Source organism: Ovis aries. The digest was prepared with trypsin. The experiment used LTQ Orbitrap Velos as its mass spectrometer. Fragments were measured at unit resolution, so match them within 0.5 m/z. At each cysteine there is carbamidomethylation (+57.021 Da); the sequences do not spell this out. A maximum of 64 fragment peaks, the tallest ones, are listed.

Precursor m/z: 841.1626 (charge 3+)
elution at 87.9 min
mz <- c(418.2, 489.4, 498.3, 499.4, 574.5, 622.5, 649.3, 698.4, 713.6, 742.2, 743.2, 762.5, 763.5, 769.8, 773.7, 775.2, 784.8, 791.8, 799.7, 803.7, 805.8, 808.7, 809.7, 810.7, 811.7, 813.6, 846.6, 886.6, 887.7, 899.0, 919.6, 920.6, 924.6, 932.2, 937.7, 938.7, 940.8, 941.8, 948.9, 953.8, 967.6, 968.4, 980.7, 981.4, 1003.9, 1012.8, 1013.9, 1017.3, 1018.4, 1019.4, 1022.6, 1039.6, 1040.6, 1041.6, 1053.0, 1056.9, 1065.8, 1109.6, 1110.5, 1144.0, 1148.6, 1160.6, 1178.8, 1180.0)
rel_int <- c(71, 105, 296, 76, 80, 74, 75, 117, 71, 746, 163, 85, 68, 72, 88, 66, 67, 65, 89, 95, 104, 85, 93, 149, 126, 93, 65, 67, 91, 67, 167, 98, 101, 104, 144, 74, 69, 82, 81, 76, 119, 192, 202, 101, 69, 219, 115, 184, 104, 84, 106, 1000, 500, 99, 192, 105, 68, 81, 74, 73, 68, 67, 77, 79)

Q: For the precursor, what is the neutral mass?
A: 2520.466 Da, the result of (m/z minus 1.00728) times 3.

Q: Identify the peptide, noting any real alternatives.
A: RLLDSLPEDTRLILLNAVALSAK - high

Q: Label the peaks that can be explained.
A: b9 1039.6 | y14++ 742.2 | b9 iso1 1040.6 | b4 498.3 | y19++ 1012.8 | b18++ 1017.3 | b17++ 967.6 | b6 698.4 | y5 489.4 | b16++ 932.2 | b8 924.6 | b14-H2O++ 809.7 | y15++ 799.7 | b4 iso1 499.4 | y4 418.2 | y9 886.6

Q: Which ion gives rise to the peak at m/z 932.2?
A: m/z 932.2 is due to b16++, that is, the first 16 residues (RLLDSLPEDTRLILLN), charge 2+.